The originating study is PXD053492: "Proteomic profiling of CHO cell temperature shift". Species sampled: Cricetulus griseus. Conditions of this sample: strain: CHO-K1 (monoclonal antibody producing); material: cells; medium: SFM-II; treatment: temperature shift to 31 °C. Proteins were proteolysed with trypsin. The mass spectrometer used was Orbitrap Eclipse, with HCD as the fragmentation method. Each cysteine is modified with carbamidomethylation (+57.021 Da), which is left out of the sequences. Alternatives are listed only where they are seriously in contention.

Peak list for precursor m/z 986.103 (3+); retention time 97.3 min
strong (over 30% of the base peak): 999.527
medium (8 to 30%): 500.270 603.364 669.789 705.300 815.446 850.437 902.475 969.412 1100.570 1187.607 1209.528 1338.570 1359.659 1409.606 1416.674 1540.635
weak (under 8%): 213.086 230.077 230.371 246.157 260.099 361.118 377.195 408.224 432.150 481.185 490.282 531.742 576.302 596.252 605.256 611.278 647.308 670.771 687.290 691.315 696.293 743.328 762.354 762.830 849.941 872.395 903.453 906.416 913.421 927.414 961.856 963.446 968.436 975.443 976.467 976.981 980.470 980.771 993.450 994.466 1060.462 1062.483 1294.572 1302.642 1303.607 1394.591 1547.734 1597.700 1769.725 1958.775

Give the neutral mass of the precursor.
Result 2955.287 Da; calc: (m/z − 1.00728) × 3.

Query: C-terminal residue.
The residue is arginine (R).

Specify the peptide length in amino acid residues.
Residue count: 29.

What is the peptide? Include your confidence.
DMPHPLAGSSSEEAMGGDSTPSPDLLMAR - 0.99

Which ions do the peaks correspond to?
int. PD at 213.086; int. GGD at 230.077; y(2) at 246.157; int. MGGD at 361.118; y(3) at 377.195; y(7)^2 at 408.224; b(4) at 481.185; y(4) at 490.282; y(9)^2 at 500.270; b(11)-H2O^2 at 531.742; b(12)-H2O^2 at 596.252; y(5) at 603.364; b(12)^2 at 605.256; b(13)^2 at 669.789; b(6) at 691.315; b(14)-H2O^2 at 696.293; b(14)^2 at 705.300; b(7) at 762.354; y(7) at 815.446; y(8) at 902.475; b(9) at 906.416; b(10)-H2O at 975.443; b(10) at 993.450; y(9) at 999.527; y(21)-H2O^2 at 1060.462; b(11)-H2O at 1062.483; y(10) at 1100.570; y(11) at 1187.607; b(12) at 1209.528; y(12) at 1302.642; b(13) at 1338.570; y(13) at 1359.659; b(14) at 1409.606; y(14) at 1416.674; b(15) at 1540.635; y(15) at 1547.734; b(18) at 1769.725

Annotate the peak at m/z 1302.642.
At m/z 1302.642: y(12), corresponding to the last 12 residues (DSTPSPDLLMAR), charge 1+.